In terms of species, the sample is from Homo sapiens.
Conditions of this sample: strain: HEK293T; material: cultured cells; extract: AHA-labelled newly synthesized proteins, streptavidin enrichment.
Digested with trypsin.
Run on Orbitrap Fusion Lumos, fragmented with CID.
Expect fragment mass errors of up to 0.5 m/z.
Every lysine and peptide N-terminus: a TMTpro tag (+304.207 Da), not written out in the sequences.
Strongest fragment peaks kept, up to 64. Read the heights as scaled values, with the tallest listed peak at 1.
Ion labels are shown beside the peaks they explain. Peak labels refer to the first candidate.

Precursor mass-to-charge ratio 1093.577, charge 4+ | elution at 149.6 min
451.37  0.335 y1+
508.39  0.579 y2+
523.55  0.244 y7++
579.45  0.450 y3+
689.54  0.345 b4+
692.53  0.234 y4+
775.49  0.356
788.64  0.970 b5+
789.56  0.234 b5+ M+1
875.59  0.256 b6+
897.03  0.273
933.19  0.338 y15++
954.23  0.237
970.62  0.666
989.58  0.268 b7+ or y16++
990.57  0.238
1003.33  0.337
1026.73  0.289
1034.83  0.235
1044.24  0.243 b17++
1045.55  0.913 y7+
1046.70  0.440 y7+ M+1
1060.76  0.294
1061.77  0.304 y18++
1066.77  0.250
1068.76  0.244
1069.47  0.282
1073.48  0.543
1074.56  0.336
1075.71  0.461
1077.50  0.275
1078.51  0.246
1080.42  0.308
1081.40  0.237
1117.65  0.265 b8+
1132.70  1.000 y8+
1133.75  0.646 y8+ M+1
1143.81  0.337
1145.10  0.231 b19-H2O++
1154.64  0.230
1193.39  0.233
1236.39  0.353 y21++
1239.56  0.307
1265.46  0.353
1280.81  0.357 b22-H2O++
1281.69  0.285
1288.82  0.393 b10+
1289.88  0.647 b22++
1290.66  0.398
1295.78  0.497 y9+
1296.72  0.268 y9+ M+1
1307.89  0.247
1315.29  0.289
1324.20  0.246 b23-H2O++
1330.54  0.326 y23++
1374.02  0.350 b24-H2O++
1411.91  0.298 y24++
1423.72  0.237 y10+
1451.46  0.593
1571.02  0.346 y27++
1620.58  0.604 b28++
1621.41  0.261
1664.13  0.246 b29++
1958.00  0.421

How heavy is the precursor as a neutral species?
Multiplying (m/z − 1.00728) by 4 gives a neutral mass of 4370.279 Da.

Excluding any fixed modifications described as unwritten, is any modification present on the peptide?
Yes. Modification entry: oxidation on M12.

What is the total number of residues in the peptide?
The peptide is 36 residues long.

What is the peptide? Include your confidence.
- ASLLVSNQNGNM[+15.9949]YTSSVYGSLASVLAQYSPQQLAGK (very strong)

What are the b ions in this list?
b4, b5, b6, b8, b10, b17, b22, b28 and b29.